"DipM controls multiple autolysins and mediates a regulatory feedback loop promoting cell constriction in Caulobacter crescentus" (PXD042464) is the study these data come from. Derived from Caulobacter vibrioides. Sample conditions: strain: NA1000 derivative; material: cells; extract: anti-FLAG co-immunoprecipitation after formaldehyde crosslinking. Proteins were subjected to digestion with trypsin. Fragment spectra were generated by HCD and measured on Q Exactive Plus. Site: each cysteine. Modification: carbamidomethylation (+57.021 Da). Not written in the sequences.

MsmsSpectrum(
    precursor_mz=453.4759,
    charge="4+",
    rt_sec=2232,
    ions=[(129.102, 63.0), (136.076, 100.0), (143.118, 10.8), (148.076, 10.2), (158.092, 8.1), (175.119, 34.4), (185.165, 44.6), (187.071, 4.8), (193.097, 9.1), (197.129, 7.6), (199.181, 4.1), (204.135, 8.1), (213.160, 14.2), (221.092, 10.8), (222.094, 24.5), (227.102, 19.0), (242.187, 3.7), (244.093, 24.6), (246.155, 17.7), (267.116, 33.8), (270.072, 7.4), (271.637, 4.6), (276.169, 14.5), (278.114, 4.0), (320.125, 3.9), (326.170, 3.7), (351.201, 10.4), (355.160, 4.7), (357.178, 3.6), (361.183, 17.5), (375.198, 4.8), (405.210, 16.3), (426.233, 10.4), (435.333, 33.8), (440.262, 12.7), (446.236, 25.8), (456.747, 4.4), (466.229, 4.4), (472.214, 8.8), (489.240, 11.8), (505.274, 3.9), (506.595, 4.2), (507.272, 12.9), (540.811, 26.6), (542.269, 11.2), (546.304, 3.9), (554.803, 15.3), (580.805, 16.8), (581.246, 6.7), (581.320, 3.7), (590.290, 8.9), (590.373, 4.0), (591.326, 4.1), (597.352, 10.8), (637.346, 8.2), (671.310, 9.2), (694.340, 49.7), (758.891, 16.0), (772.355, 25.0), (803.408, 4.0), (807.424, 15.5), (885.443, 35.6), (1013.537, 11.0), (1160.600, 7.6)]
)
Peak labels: y1 at 175.12, y3 at 405.21, y4 at 542.27, y4++ at 271.64, y5 at 671.31, y6 at 772.36, y7 at 885.44, y8 at 1013.54, y8++ at 507.27, y9 at 1160.60, y9++ at 580.81, y10++ at 637.35, y13++ at 758.89, y1-NH3 at 158.09, a2 at 267.12, GGE internal at 244.09, YGG internal at 278.11, GGEI internal at 357.18, Y immonium at 136.08
Proposed peptides:
#1 MYGGEIFKLTEHTER, very high
Modifications: none
Monoisotopic mass: 1809.8720 Da
Bonds covered: 10 of 14
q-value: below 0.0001
From protein: Branched-chain-amino-acid aminotransferase (ilvE, A0A0H3CB77)
Protein's organism: Caulobacter vibrioides
Measured neutral mass: 1809.874 Da
Residues whose order the peaks leave open: M1-Y2, G3-E5, T13-E14